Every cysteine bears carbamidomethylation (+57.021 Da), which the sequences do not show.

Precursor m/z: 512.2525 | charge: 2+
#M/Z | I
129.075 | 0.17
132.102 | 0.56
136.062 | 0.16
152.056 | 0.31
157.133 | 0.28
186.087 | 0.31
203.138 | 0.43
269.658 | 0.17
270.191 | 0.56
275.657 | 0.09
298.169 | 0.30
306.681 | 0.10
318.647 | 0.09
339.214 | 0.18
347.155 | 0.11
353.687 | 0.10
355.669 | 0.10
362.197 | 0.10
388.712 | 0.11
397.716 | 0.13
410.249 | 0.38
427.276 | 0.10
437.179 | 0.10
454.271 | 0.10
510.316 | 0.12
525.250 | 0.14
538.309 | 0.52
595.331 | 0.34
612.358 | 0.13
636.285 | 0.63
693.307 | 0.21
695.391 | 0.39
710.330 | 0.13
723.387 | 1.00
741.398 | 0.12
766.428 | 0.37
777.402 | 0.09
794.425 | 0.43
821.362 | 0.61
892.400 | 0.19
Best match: RLS[Phospho]AQGQAI [secure]
Calculated mass: 1022.4910 Da | Mass error: -0.5 ppm | Explained intensity: 69% | Cleavages seen: 5 of 8 | From protein: Symplekin (SYMPK, Q92797) | Protein positions: 492-500 | Protein's organism: Homo sapiens | Termini: one end was not made by the enzyme | Order taken from the database: R1-L2, S3-Q5
Assigned peaks:
132.10  y1
186.09  int. QG
203.14  y2
269.66  b5-98^2
270.19  b2
298.17  b6-98^2
318.65  b5^2
339.21  b3-98
347.16  b6^2
362.20  b7-98^2
397.72  b8-98^2
410.25  b4-98
538.31  b5-98
595.33  b6-98
636.29  b5
693.31  b6
723.39  b7-98
794.43  b8-98
821.36  b7
892.40  b8

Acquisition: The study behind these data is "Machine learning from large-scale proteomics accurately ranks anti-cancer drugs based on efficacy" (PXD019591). Origin (species): Homo sapiens. Protease for the digest: trypsin. Acquisition was done on Q Exactive Plus.